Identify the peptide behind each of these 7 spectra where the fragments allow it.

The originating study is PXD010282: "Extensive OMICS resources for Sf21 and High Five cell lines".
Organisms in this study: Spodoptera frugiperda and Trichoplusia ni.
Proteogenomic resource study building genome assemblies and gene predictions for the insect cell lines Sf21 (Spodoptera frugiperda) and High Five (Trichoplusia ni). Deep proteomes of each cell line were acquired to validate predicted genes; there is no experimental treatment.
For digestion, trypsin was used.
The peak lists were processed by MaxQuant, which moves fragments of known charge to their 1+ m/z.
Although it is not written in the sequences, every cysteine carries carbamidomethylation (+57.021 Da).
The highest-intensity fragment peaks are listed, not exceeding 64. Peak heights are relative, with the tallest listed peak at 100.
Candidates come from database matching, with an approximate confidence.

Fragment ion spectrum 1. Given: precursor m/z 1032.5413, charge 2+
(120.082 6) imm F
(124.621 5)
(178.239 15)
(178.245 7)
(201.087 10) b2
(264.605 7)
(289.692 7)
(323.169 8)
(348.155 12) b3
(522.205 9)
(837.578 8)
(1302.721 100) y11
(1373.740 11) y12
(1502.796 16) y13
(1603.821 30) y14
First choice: EAFLTEAPINIIRN[Deamidated]GNYK (confidence 75%) / EAFLTEAPIN[Deamidated]IIRNGNYK (confidence 10%) / something else (confidence 15%)

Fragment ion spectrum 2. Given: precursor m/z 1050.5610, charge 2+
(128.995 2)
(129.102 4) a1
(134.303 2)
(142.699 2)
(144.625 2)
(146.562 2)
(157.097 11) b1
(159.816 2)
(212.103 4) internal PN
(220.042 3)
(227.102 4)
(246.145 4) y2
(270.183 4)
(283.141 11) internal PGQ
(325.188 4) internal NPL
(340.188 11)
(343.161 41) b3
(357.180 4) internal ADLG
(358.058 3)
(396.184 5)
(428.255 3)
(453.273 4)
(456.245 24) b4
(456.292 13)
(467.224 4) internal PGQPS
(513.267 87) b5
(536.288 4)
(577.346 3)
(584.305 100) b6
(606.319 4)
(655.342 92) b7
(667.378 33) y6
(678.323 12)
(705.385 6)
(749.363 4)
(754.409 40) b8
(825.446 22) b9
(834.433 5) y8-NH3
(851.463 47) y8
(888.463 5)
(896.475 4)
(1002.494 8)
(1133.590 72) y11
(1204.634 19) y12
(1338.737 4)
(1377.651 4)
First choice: [Carbamyl]-LADLGAAVAAAPGQPSPNPLNL (confidence 90%)

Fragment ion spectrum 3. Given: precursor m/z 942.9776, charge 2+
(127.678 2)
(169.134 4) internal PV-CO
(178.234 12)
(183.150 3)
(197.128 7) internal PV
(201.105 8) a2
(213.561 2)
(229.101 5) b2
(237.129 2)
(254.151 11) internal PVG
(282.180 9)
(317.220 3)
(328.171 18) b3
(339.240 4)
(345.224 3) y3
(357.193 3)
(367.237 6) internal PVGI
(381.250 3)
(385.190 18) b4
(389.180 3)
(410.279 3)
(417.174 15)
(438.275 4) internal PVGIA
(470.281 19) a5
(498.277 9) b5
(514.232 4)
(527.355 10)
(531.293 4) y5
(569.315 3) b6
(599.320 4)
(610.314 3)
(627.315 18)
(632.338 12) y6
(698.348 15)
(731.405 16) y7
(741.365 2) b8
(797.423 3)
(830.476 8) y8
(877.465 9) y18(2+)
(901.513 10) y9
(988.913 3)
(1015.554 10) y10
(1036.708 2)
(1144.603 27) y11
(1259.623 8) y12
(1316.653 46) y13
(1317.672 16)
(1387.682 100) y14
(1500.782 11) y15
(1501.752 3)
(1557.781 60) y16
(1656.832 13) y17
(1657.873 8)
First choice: MPVGIAGDENAVVTGELGR (confidence 99%)

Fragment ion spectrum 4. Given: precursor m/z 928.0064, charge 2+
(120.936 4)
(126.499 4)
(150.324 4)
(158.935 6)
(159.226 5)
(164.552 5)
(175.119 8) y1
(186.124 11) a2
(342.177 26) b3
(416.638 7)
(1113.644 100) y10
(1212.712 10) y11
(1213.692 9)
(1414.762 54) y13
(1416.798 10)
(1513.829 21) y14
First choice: NVQVSDVPAW[Oxidation]ALGTLLR (confidence 30%) / NVQVSDVP[Oxidation]AWALGTLLR (confidence 5%) / something else (confidence 65%)

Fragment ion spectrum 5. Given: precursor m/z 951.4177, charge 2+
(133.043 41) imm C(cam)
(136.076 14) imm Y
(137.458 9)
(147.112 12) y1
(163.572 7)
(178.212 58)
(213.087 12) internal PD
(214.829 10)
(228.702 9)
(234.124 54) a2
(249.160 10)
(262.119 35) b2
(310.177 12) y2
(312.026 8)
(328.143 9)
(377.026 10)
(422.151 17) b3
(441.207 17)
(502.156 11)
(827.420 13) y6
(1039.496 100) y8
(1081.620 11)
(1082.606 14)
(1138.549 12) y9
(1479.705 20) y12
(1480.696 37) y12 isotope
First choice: NFCPDEVPDSWLMYK at M+1 (confidence 99%)

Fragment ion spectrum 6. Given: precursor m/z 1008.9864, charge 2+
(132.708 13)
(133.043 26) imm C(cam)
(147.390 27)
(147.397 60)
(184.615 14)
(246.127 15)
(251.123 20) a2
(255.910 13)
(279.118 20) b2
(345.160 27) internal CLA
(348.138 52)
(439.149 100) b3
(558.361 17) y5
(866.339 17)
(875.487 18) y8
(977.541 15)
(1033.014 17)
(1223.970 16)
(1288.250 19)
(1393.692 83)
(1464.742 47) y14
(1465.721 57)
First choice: MFCLAGSCLTSTELAQVK at M+1 (confidence 90%)

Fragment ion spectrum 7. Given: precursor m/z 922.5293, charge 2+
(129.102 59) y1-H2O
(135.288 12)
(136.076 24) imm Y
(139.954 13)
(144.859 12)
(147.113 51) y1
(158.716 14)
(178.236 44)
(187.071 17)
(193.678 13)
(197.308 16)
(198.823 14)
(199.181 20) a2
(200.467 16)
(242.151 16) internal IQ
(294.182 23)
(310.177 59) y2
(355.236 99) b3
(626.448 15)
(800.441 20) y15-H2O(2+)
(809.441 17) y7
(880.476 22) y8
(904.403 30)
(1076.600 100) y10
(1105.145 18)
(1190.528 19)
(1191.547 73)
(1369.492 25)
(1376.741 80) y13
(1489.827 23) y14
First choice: IIQIN[Deamidated]GKPVASGIIEYK (confidence 85%) / something else (confidence 15%)